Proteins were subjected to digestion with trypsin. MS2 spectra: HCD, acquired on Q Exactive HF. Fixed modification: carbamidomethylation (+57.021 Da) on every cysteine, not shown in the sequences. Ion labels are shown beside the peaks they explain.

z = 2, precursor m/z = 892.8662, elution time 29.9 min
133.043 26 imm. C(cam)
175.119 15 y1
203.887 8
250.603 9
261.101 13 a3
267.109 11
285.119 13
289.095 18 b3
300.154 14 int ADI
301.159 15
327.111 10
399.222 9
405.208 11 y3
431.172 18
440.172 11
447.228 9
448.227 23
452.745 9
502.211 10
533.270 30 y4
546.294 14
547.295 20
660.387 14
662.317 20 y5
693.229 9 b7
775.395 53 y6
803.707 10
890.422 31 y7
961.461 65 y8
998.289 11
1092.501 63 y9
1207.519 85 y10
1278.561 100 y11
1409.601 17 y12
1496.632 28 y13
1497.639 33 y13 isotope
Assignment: AGCSMADMADIEQTER (0.99)
Modified residues: only the fixed ones | Theoretical neutral mass: 1783.7175 Da | Precursor mass error: +0.2 ppm | Share of listed intensity explained: 74% | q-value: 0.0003